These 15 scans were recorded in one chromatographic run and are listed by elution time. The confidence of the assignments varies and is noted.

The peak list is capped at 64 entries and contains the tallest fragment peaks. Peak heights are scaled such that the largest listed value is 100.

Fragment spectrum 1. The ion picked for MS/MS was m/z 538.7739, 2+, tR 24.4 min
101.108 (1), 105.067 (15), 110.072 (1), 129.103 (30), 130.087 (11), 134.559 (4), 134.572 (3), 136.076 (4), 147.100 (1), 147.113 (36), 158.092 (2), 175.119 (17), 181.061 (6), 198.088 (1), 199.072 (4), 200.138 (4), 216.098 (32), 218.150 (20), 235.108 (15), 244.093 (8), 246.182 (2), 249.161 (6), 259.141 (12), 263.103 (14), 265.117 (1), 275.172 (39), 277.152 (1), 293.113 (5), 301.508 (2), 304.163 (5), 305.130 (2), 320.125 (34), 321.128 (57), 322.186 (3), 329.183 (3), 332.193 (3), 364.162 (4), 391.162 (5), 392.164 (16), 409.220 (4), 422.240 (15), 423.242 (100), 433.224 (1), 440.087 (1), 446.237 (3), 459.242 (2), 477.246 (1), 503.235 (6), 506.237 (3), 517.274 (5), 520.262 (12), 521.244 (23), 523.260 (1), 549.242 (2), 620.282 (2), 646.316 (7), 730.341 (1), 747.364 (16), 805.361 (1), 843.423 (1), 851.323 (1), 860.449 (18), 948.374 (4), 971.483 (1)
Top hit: SQLTEANGQK via the M+1 peak (prob. 0.99)
Mods: none | Formula: C43H74N14O18 | Bond coverage: 8 of 9 | Taxon: Gallus gallus | Order not shown by the fragments: S1-Q2
Peaks accounted for: immonium K = 101.108; y1-H2O = 129.103; y1-NH3 = 130.087; y1 = 147.113; b2-H2O = 198.088; b2-NH3 = 199.072; b2 = 216.098; y5²⁺ = 259.141; y2 = 275.172; b3 = 329.183; y3 = 332.193; y4 = 446.237; y5 = 517.274; y6 = 646.316; y7-NH3 = 730.341; y7 = 747.364; y8-NH3 = 843.423; y8 = 860.449; y9-NH3 = 971.483

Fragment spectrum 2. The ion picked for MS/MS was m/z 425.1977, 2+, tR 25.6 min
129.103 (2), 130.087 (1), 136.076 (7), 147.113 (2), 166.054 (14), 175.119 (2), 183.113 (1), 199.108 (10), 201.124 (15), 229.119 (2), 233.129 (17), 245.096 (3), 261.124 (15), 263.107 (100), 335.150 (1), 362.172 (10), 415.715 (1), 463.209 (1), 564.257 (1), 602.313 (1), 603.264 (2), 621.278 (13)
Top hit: DLGTQC(cam)R (prob. 0.65) or LDGTQC(cam)R (prob. 0.25)
The evidence is split between these peptides.
Peaks accounted for (best match): y1 = 175.119; a2 = 201.124; b2 = 229.119; y2 = 335.150; y3 = 463.209; y4 = 564.257; y5-H2O = 603.264; y5 = 621.278

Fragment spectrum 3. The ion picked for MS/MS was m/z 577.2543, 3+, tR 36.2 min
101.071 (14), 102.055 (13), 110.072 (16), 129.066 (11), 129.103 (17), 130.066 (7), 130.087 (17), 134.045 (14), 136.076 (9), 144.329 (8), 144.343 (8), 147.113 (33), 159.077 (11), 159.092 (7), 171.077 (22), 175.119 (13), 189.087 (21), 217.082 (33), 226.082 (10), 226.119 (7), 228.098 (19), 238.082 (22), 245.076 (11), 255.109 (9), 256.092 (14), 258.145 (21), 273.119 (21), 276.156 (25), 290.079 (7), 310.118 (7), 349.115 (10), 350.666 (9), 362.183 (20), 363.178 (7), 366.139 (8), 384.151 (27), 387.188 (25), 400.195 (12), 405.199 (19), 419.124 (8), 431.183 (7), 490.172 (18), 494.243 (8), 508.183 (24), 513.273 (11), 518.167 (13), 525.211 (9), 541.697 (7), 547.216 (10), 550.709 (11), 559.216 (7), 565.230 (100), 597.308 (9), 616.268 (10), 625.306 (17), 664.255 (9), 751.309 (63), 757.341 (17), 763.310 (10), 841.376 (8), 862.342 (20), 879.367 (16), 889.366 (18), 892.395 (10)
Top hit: TDAGRDPQPQHYTED (prob. 0.70)
Peaks accounted for: immonium Q = 101.071; immonium E = 102.055; immonium H = 110.072; y1 = 134.045; immonium Y = 136.076; a2 = 189.087; b2 = 217.082; y2-H2O = 245.076; b6 = 616.268; y5 = 664.255; y13²⁺ = 757.341; b8 = 841.376; y7 = 889.366

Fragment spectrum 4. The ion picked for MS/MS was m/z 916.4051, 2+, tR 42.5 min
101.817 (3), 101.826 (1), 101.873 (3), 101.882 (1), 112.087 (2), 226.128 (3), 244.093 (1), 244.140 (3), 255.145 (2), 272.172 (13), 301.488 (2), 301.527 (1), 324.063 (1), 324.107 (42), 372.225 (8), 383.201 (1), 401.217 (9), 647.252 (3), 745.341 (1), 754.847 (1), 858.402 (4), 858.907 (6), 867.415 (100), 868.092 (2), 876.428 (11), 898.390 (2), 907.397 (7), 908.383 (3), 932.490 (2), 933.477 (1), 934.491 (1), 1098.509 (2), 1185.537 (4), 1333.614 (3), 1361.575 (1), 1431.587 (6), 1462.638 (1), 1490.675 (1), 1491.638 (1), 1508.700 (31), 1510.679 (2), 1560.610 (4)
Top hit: RS(ph)PPESPAQGSAADEPR (prob. 0.75)
Peaks accounted for: immonium R-NH3 = 112.087; b2-H3PO4 = 226.128; y2-NH3 = 255.145; y2 = 272.172; b2 = 324.107; y3-H2O = 383.201; y3 = 401.217; b5 = 647.252; y7 = 745.341; y15²⁺ = 754.847; parent-H3PO4²⁺ = 867.415; parent-H2O²⁺ = 907.397; y11 = 1098.509; y12 = 1185.537; b14-H3PO4 = 1333.614; b14 = 1431.587; b15-H3PO4 = 1462.638; y15-H2O = 1490.675; y15 = 1508.700; b15 = 1560.610

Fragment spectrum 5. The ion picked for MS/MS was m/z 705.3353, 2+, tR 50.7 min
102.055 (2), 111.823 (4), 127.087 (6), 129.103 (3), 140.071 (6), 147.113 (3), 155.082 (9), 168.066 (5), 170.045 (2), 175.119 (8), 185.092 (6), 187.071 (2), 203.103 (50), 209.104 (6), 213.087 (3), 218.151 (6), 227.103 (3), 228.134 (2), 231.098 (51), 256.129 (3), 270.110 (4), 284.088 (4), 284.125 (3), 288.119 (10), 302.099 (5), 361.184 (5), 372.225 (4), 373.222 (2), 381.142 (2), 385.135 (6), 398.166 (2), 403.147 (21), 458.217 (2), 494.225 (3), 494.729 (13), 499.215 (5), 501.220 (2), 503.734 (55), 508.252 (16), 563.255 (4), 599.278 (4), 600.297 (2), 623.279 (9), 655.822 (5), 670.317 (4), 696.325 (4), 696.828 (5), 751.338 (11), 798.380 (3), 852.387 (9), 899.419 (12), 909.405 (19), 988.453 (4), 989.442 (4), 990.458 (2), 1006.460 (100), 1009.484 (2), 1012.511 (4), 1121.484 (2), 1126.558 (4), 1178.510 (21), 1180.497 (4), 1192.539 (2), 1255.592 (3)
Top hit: GPENLTQAHEDAK (prob. 0.99)
Mods: none | Formula: C58H92N18O23 | Bond coverage: 9 of 12 | Order not shown by the fragments: G1-P2, H9-D11
Peaks accounted for: immonium E = 102.055; a2 = 127.087; y1-H2O = 129.103; y1 = 147.113; b2 = 155.082; y2 = 218.151; a3 = 256.129; b3 = 284.125; b4-NH3 = 381.142; b4 = 398.166; b5-NH3 = 494.225; y5 = 599.278; b12-H2O²⁺ = 623.279; y6 = 670.317; parent-H2O²⁺ = 696.325; parent-NH3²⁺ = 696.828; y7 = 798.380; y8 = 899.419; y9 = 1012.511; y10 = 1126.558; b11 = 1192.539; y11 = 1255.592

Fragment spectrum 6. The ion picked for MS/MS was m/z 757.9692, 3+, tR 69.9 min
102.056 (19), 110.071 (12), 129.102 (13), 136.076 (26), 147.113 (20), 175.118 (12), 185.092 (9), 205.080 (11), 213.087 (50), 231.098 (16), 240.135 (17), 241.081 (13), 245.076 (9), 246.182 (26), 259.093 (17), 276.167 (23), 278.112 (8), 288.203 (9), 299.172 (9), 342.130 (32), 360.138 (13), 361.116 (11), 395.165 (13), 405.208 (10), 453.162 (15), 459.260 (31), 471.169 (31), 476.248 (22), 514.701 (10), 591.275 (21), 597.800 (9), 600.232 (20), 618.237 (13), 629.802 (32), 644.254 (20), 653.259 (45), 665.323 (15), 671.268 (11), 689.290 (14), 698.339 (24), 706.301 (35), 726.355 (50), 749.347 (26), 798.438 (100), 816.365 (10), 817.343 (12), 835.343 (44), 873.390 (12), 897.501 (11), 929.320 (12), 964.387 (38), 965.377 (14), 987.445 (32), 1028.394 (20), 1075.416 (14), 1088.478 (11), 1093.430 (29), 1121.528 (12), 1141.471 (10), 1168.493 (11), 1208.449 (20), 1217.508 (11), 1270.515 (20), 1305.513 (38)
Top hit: ASVC(cam)AEAYNPDEEEDDAETR via the M+1 peak (prob. 0.70) or ASVC(cam)AEAYN(deam)PDEEEDDAETR (prob. 0.30)
Deamidation and a 13C precursor both add about 1 Da.
Taxon: Gallus gallus
Peaks accounted for (best match): immonium E = 102.056; immonium Y = 136.076; y1 = 175.118; b3-H2O = 240.135; y2 = 276.167; internal PDE = 342.130; internal C(cam)AE = 361.116; y3 = 405.208; internal PDEE = 471.169; y4 = 476.248; y5 = 591.275; y11-H2O²⁺ = 644.254; y11²⁺ = 653.259; b7 = 689.290; y6 = 706.301; y7 = 835.343; y8 = 964.387; y9-H2O = 1075.416; y9 = 1093.430; y10 = 1208.449; y11 = 1305.513

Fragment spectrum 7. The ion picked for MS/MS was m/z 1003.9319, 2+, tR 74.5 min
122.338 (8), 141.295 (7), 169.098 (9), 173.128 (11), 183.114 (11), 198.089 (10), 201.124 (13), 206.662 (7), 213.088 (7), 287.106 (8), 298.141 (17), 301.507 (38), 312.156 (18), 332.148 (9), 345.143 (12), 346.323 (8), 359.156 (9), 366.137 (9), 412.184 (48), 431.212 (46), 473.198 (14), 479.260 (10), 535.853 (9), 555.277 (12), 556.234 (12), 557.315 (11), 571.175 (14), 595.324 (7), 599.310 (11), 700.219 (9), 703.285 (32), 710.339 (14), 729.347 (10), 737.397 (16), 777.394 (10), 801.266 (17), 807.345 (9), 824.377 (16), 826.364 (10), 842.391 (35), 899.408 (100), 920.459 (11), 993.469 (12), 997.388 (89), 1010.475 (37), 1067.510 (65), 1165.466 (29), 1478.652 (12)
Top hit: VTETPAENPAPVTEQS(ph)GAE (prob. 0.75)
Peaks accounted for: internal PA = 169.098; a2 = 173.128; b2-H2O = 183.114; b2 = 201.124; internal PAE = 298.141; b3-H2O = 312.156; internal TET = 332.148; y4-H3PO4 = 345.143; internal TEQ = 359.156; internal PAEN = 412.184; b4 = 431.212; y5-H3PO4 = 473.198; internal PVTEQ = 555.277; y5 = 571.175; b6 = 599.310; y6 = 700.219; y7-H3PO4 = 703.285; b7-H2O = 710.339; y7 = 801.266; b8-H2O = 824.377; b8 = 842.391; y9-H3PO4 = 899.408; y9 = 997.388; b10 = 1010.475; y11-H3PO4 = 1067.510; y11 = 1165.466

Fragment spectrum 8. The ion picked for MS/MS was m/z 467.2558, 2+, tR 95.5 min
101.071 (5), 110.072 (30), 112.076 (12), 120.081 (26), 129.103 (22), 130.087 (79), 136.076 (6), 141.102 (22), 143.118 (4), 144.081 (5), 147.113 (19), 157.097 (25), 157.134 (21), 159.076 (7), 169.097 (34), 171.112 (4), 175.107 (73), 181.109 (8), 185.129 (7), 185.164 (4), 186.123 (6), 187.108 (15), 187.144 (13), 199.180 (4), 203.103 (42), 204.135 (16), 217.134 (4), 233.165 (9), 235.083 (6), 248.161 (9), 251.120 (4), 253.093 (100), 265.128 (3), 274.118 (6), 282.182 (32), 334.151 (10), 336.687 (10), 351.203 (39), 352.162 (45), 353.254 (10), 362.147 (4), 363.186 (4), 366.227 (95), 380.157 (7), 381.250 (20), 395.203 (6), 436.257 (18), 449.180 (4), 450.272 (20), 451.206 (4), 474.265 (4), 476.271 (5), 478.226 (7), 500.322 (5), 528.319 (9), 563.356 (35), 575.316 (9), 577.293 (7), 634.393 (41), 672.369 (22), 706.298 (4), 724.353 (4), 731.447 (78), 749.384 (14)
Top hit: ALSWIDTK (prob. 0.75)
Peaks accounted for: y1-H2O = 129.103; y1-NH3 = 130.087; y1 = 147.113; a2 = 157.134; b2 = 185.129; y2 = 248.161; y3 = 363.186; y4 = 476.271; y6 = 749.384

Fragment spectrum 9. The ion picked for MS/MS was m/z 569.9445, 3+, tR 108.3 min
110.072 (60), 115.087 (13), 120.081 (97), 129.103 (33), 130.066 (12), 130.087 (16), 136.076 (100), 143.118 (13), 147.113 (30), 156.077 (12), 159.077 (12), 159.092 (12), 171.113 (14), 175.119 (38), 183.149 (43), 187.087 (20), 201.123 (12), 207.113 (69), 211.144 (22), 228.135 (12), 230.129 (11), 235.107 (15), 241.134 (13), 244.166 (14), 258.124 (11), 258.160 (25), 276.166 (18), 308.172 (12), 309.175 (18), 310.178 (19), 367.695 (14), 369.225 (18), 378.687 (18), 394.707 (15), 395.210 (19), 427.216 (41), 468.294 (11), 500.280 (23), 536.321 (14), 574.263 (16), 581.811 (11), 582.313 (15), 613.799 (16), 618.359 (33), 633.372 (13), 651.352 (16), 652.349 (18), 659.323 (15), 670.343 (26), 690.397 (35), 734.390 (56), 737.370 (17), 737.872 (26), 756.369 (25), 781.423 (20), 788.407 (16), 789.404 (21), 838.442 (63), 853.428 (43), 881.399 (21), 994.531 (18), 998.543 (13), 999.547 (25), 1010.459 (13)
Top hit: SFLNVHEGPC(cam)GISYK (prob. 0.60)
Peaks accounted for: immonium H = 110.072; immonium F = 120.081; y1-H2O = 129.103; y1-NH3 = 130.087; immonium Y = 136.076; y1 = 147.113; a2 = 207.113; b2 = 235.107; y2 = 310.178; y10²⁺ = 574.263; y13²⁺ = 737.370; y13²⁺ 13C = 737.872; y9 = 1010.459

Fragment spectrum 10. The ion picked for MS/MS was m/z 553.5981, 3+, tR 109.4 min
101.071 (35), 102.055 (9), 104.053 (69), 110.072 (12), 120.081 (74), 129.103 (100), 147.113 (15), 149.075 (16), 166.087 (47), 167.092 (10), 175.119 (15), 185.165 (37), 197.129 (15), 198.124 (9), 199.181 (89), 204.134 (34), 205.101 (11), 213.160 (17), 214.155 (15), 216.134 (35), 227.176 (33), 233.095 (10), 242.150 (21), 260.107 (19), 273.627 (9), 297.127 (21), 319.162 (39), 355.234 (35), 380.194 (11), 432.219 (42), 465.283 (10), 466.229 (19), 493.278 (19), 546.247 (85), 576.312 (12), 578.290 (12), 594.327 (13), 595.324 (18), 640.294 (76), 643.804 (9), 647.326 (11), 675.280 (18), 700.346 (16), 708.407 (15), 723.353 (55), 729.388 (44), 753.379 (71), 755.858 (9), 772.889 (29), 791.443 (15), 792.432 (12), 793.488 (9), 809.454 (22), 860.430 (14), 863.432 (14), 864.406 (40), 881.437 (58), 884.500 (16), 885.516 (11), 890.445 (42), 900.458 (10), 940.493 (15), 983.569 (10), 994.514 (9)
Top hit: MQIMTH(cam)MPAAISDR (prob. 0.35)
Peaks accounted for: immonium Q = 101.071; immonium M = 104.053; immonium H = 110.072; y1 = 175.119; b2 = 260.107; y11²⁺ = 643.804; y12²⁺ = 700.346; y7 = 729.388; y13-NH3²⁺ = 755.858; y8 = 860.430

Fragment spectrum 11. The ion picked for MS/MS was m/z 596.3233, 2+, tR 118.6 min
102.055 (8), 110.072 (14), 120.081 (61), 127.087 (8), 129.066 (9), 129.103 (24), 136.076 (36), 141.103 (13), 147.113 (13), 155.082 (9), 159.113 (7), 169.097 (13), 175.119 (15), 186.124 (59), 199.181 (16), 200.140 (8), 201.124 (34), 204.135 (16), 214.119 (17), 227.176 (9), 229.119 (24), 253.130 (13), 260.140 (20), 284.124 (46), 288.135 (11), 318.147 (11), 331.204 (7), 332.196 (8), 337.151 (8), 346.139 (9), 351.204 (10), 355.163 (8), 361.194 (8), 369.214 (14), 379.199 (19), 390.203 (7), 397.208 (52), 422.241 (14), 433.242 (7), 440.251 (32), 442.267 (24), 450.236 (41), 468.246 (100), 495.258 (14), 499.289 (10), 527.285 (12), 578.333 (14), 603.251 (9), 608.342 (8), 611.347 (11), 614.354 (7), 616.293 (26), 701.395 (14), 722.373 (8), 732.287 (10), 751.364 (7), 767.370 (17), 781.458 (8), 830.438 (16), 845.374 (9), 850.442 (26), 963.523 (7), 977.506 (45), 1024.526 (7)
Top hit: DLINQLYQGK (prob. 0.95)
Mods: none | Formula: C53H86N14O17 | Bond coverage: 7 of 9 | Order not shown by the fragments: D1-L2, N4-Q5
Peaks accounted for: y1-H2O = 129.103; immonium Y = 136.076; y1 = 147.113; y2-H2O = 186.124; a2 = 201.124; y2 = 204.135; b2 = 229.119; y3 = 332.196; y4 = 495.258; y5 = 608.342; y7 = 850.442; y8 = 963.523

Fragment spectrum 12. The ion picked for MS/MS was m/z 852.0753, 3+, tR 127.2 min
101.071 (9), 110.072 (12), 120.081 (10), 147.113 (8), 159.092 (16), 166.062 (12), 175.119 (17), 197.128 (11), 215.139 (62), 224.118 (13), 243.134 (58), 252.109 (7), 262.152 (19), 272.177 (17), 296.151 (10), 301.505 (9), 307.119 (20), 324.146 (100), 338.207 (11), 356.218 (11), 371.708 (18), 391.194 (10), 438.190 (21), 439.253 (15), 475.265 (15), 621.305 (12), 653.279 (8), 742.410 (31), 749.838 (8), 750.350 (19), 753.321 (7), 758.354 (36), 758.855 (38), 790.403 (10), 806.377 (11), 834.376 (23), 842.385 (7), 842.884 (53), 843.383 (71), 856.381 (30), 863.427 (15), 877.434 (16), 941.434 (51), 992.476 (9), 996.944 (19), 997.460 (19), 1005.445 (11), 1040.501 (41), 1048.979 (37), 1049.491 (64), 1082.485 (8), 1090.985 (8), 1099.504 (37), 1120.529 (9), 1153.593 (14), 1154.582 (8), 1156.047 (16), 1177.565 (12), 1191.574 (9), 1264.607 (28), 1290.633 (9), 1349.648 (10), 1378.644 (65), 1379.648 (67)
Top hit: ELLTSQGIC(cam)C(cam)THIYSSLDQTAR via the M+1 peak (prob. 0.99)
Mods: carbamidomethylation on C9 and carbamidomethylation on C10 | Formula: C106H173N31O38S2 | Bond coverage: 11 of 21 | Taxon: Gallus gallus | Order not shown by the fragments: E1-L2, S5-Q6, G7-I8, C9-H12, S16-D18, Q19-A21
Peaks accounted for: immonium Q = 101.071; immonium H = 110.072; y1 = 175.119; a2 = 215.139; b2 = 243.134; b3-H2O = 338.207; b3 = 356.218; b4-H2O = 439.253; y4 = 475.265; y7 = 790.403; y14²⁺ = 856.381; y8 = 877.434; y16²⁺ = 941.434; y17-NH3²⁺ = 996.944; y9 = 1040.501; y18²⁺ = 1048.979; y19-NH3²⁺ = 1090.985; y19²⁺ = 1099.504; y10 = 1153.593; y20²⁺ = 1156.047

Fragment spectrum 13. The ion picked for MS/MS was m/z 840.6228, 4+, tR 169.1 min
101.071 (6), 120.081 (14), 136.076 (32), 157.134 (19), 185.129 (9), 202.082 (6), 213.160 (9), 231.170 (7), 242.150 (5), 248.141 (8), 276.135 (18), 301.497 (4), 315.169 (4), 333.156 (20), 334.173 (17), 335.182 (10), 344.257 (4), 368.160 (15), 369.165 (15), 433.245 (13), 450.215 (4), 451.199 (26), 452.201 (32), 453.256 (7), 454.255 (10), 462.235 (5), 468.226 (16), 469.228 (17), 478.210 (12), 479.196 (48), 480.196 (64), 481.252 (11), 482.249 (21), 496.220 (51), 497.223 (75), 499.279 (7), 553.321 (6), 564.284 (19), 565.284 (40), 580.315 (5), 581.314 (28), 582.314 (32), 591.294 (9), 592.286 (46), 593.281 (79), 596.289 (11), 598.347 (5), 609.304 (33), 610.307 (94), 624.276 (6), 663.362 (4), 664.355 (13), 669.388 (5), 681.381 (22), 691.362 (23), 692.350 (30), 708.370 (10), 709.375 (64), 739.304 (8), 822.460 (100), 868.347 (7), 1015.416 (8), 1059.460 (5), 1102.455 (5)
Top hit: ALSNIFPEHALADGHDFQM(ox)FSFEDTTSC(cam)R (prob. 0.90)
Mods: oxidation on M19 and carbamidomethylation on C28 | Formula: C146H211N39O49S2 | Bond coverage: 6 of 28 | Taxon: Gallus gallus | Order not shown by the fragments: A1-L2, S3-F20, T25-R29
Peaks accounted for: immonium Q = 101.071; immonium F = 120.081; a2 = 157.134; b2 = 185.129; y5 = 624.276; y6 = 739.304; y7 = 868.347; y8 = 1015.416; y9 = 1102.455

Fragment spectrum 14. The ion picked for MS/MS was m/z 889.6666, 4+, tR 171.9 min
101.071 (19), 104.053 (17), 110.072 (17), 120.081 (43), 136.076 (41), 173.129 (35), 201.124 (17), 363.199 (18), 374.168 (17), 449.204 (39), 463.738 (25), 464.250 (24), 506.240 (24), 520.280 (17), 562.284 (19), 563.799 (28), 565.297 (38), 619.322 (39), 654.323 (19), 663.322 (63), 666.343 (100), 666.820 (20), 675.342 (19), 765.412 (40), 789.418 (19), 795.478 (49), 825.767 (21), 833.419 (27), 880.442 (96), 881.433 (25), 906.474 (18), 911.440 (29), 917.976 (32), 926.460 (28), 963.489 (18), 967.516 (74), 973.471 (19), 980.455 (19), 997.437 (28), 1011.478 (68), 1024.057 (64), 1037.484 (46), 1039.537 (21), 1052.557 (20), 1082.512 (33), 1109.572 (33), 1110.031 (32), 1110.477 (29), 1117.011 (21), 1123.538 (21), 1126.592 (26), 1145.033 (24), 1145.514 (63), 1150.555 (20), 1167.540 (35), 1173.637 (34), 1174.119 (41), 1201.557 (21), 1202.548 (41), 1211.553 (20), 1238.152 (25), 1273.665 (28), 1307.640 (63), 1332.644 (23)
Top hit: SIGVHNIGQGC(cam)VTC(cam)LDYDEHYILTFPNGYGR (prob. 0.90)
Mods: carbamidomethylation on C11 and carbamidomethylation on C14 | Formula: C156H231N43O49S2 | Bond coverage: 9 of 30 | Taxon: Gallus gallus | Order not shown by the fragments: S1-I2, G3-Q9, C14-L15, D16-L23, T24-F25, P26-R31
Peaks accounted for: immonium Q = 101.071; immonium H = 110.072; immonium F = 120.081; immonium Y = 136.076; a2 = 173.129; b2 = 201.124; y6 = 663.322; b9 = 906.474; y8 = 911.440; b10 = 963.489; y16²⁺ = 980.455; y18²⁺ = 1117.011; b11 = 1123.538; y19²⁺ = 1167.540

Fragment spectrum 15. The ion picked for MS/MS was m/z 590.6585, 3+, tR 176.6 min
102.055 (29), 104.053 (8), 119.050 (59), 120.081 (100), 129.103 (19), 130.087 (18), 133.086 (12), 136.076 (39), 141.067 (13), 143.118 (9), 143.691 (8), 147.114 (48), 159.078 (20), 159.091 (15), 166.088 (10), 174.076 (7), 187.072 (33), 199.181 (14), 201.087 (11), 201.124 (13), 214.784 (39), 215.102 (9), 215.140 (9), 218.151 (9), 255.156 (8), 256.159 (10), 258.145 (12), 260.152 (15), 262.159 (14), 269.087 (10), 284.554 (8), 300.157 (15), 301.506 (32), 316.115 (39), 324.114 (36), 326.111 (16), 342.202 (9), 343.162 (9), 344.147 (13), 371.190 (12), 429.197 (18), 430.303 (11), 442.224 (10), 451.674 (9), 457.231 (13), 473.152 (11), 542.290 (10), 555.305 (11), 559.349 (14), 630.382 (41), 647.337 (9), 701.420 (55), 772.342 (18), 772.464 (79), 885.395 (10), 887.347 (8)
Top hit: ADEILDN(deam)IIAAAEVIAK (prob. 0.85)
Mods: deamidation on N7 | Formula: C78H132N18O28 | Bond coverage: 12 of 16 | Taxon: Gallus gallus | Order not shown by the fragments: A1-D2, D6-N7, V14-I15
Peaks accounted for: immonium E = 102.055; y1-H2O = 129.103; y1-NH3 = 130.087; y1 = 147.114; a2 = 159.078; b2 = 187.072; y2-NH3 = 201.124; y2 = 218.151; internal AEV = 300.157; b3 = 316.115; y7-H2O²⁺ = 342.202; internal AAAE = 343.162; internal LDN(deam) = 344.147; b4 = 429.197; y4 = 430.303; internal ILDN(deam) = 457.231; b5 = 542.290; y5 = 559.349; y6 = 630.382; y7 = 701.420; b7 = 772.342; y8 = 772.464

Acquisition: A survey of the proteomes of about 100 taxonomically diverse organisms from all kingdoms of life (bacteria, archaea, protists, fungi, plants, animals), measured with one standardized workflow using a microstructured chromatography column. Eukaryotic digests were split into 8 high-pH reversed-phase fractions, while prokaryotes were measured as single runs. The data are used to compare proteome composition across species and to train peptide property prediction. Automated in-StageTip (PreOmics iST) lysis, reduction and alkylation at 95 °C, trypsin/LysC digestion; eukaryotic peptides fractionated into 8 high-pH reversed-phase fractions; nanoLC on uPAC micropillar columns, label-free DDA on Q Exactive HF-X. Sample conditions: organism: Gallus gallus; fraction: high-pH fraction 7. Digested with trypsin. The fragments were produced by HCD.